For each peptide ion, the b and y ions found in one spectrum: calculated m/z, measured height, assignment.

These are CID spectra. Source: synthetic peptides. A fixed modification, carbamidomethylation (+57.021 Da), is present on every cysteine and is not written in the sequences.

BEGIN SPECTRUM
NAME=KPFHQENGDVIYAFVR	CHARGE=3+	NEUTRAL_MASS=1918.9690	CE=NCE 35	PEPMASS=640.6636
Peak        m/z         intensité % attribution
-----------------------------------------------
1           226.155     1           b(2)
2           274.187     2           y(2)
3           328.182     3           y(5)^2+
4           373.223     1           b(3)
5           384.724     6           y(6)^2+
6           421.256     16          y(3)
7           434.258     1           y(7)^2+
8           441.217     5           b(7)^2+
9           469.728     5           b(8)^2+
10          492.293     35          y(4)
11          510.282     6           b(4)
12          527.241     31          b(9)^2+
13          576.775     73          b(10)^2+
14          577.304     76          y(10)^2+
15          633.317     26          b(11)^2+
16          655.356     100         y(5)
17          705.854     8           y(12)^2+
18          714.849     39          b(12)^2+
19          750.367     26          b(13)^2+
20          767.383     3           b(6)
21          768.440     60          y(6)
22          774.384     8           y(13)^2+
23          823.902     7           b(14)^2+
24          847.918     9           y(14)^2+
25          867.509     14          y(7)
26          873.436     6           b(15)^2+
27          881.426     1           b(7)
28          896.444     11          y(15)^2+
29          982.536     3           y(8)
30          1039.557    3           y(9)
31          1053.475    5           b(9)
32          1152.543    7           b(10)
33          1153.600    6           y(10)
34          1265.627    2           b(11)
END SPECTRUM

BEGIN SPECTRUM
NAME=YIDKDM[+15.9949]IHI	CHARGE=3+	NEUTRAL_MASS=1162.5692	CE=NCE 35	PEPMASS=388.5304
Peak        m/z         intensité % attribution
-----------------------------------------------
1           132.102     2           y(1)
2           277.155     10          b(2)
3           322.657     3           y(5)^2+
4           382.245     2           y(3)
5           444.218     100         y(7)^2+
6           500.760     23          y(8)^2+
7           516.745     6           b(8)^2+
8           644.307     6           y(5)
END SPECTRUM

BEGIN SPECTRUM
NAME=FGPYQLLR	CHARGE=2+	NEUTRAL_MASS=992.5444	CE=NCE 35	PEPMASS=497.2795
Peak        m/z         intensité % attribution
-----------------------------------------------
1           175.119     2           y(1)
2           205.097     2           b(2)
3           288.203     4           y(2)
4           395.235     100         y(6)^2+
5           401.287     8           y(3)
6           423.745     12          y(7)^2+
7           465.213     4           b(4)
8           529.346     9           y(4)
9           593.272     2           b(5)
10          692.409     4           y(5)
11          706.356     2           b(6)
12          789.462     9           y(6)
13          819.440     3           b(7)
14          846.483     5           y(7)
END SPECTRUM

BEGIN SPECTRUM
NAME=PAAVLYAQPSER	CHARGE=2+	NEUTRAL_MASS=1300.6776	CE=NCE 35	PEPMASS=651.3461
Peak        m/z         intensité % attribution
-----------------------------------------------
1           240.134     16          b(3)
2           304.162     1           y(2)
3           339.203     32          b(4)
4           391.194     1           y(3)
5           452.287     40          b(5)
6           488.246     77          y(4)
7           567.301     3           y(10)^2+
8           615.350     39          b(6)
9           616.305     57          y(5)
10          686.387     31          b(7)
11          687.342     67          y(6)
12          814.446     55          b(8)
13          850.405     100         y(7)
14          911.499     2           b(9)
15          963.489     70          y(8)
16          998.531     1           b(10)
17          1062.558    12          y(9)
18          1127.573    3           b(11)
19          1133.595    9           y(10)
20          1204.632    2           y(11)
END SPECTRUM

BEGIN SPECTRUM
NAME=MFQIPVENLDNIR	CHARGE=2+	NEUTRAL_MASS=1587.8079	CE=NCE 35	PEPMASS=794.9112
Peak        m/z         intensité % attribution
-----------------------------------------------
1           279.116     2           b(2)
2           402.246     1           y(3)
3           407.175     24          b(3)
4           517.273     2           y(4)
5           520.259     15          b(4)
6           535.285     4           y(9)^2+
7           591.828     2           y(10)^2+
8           630.357     2           y(5)
9           655.857     4           y(11)^2+
10          716.380     2           b(6)
11          729.391     2           y(12)^2+
12          744.400     4           y(6)
13          845.423     2           b(7)
14          873.442     4           y(7)
15          972.511     2           y(8)
16          1069.564    100         y(9)
17          1072.550    2           b(9)
18          1182.648    8           y(10)
19          1414.703    1           b(12)
END SPECTRUM

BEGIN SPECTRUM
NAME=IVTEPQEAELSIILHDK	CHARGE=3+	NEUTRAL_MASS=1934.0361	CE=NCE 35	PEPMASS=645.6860
Peak        m/z         intensité % attribution
-----------------------------------------------
1           213.160     3           b(2)
2           625.367     1           y(5)
3           634.348     2           y(11)^2+
4           746.904     19          y(13)^2+
5           811.425     5           y(14)^2+
6           861.949     100         y(15)^2+
7           911.483     4           y(16)^2+
END SPECTRUM

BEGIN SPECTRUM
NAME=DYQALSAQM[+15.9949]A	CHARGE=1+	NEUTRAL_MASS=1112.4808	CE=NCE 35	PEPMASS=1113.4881
Peak        m/z         intensité % attribution
-----------------------------------------------
1           365.149     4           y(3)
2           407.156     1           b(3)
3           436.186     3           y(4)
4           478.193     8           b(4)
5           523.218     24          y(5)
6           591.277     16          b(5)
7           636.302     11          y(6)
8           678.309     15          b(6)
9           707.339     12          y(7)
10          749.346     19          b(7)
11          835.398     9           y(8)
12          877.405     22          b(8)
13          998.461     2           y(9)
14          1024.440    100         b(9)
END SPECTRUM

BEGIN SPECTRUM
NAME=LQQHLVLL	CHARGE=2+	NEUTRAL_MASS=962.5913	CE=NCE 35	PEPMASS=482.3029
Peak        m/z         intensité % attribution
-----------------------------------------------
1           242.150     7           b(2)
2           245.186     51          y(2)
3           344.254     3           y(3)
4           360.214     17          b(6)^2+
5           361.732     3           y(6)^2+
6           370.208     1           b(3)
7           416.756     85          b(7)^2+
8           425.761     5           y(7)^2+
9           457.338     2           y(4)
10          507.267     3           b(4)
11          594.397     2           y(5)
12          620.352     8           b(5)
13          719.420     100         b(6)
14          722.456     14          y(6)
15          832.504     40          b(7)
16          850.515     2           y(7)
END SPECTRUM

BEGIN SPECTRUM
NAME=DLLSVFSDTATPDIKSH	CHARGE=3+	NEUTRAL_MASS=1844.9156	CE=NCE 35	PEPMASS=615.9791
Peak        m/z         intensité % attribution
-----------------------------------------------
1           229.118     10          b(2)
2           342.202     7           b(3)
3           348.687     3           y(6)^2+
4           399.211     2           y(7)^2+
5           429.234     4           b(4)
6           485.254     1           y(9)^2+
7           528.303     3           b(5)
8           542.767     3           y(10)^2+
9           586.283     9           y(11)^2+
10          659.817     53          y(12)^2+
11          675.371     1           b(6)
12          696.367     2           y(6)
13          709.352     25          y(13)^2+
14          752.868     97          y(14)^2+
15          809.410     100         y(15)^2+
END SPECTRUM

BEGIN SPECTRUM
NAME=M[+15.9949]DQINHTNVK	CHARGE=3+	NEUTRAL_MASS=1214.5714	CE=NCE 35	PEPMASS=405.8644
Peak        m/z         intensité % attribution
-----------------------------------------------
1           263.070     5           b(2)
2           299.669     9           y(5)^2+
3           356.690     45          y(6)^2+
4           378.161     100         b(6)^2+
5           413.233     18          y(7)^2+
6           461.272     9           y(4)
7           477.262     32          y(8)^2+
8           534.775     50          y(9)^2+
END SPECTRUM

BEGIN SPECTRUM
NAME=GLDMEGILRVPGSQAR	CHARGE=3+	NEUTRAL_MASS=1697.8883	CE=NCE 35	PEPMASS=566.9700
Peak        m/z         intensité % attribution
-----------------------------------------------
1           286.140     2           b(3)
2           308.164     25          y(6)^2+
3           357.698     2           y(7)^2+
4           374.215     2           y(3)
5           417.180     2           b(4)
6           435.749     14          y(8)^2+
7           461.247     1           y(4)
8           492.291     16          y(9)^2+
9           493.260     61          b(9)^2+
10          518.268     7           y(5)
11          542.795     100         b(10)^2+
12          546.223     9           b(5)
13          548.833     13          y(10)^2+
14          577.344     26          y(11)^2+
15          591.321     4           b(11)^2+
16          603.244     2           b(6)
17          615.321     76          y(6)
18          619.832     1           b(12)^2+
19          641.865     17          y(12)^2+
20          663.348     7           b(13)^2+
21          707.385     10          y(13)^2+
22          714.389     15          y(7)
23          716.328     6           b(7)
24          727.377     2           b(14)^2+
25          764.899     42          y(14)^2+
26          829.412     4           b(8)
27          985.514     5           b(9)
28          1084.582    10          b(10)
END SPECTRUM

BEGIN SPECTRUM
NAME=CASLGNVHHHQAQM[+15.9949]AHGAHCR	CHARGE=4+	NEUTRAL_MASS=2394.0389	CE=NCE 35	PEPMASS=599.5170
Peak        m/z         intensité % attribution
-----------------------------------------------
1           232.075     13          b(2)
2           300.637     9           y(5)^2+
3           319.107     9           b(3)
4           369.167     4           y(6)^2+
5           414.525     5           b(11)^3+
6           472.209     4           y(3)
7           473.875     9           y(12)^3+
8           519.562     16          y(13)^3+
9           542.232     15          y(9)^2+
10          543.246     4           y(4)
11          557.254     4           b(10)^2+
12          565.248     13          y(14)^3+
13          577.751     9           y(10)^2+
14          636.285     11          y(16)^3+
15          641.780     5           y(11)^2+
16          655.292     100         y(17)^3+
17          656.802     22          b(12)^2+
18          687.639     2           b(19)^3+
19          692.987     40          y(18)^3+
20          710.310     11          y(12)^2+
21          721.998     65          y(19)^3+
22          737.326     4           y(6)
23          745.677     18          y(20)^3+
24          778.839     4           y(13)^2+
25          839.383     2           b(8)
26          847.368     2           y(14)^2+
END SPECTRUM

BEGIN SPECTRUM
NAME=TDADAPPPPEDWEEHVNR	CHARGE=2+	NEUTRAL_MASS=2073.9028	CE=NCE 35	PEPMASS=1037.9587
Peak        m/z         intensité % attribution
-----------------------------------------------
1           474.183     1           b(5)
2           525.289     3           y(4)
3           571.236     2           b(6)
4           654.332     2           y(5)
5           655.792     1           y(10)^2+
6           704.318     17          y(11)^2+
7           752.844     13          y(12)^2+
8           783.374     1           y(6)
9           801.371     100         y(13)^2+
10          836.889     18          y(14)^2+
11          894.403     1           y(15)^2+
12          929.921     11          y(16)^2+
13          969.454     9           y(7)
14          1084.481    2           y(8)
15          1106.464    2           b(11)
16          1310.576    4           y(10)
17          1407.629    8           y(11)
18          1504.682    13          y(12)
19          1601.734    7           y(13)
20          1787.798    1           y(15)
END SPECTRUM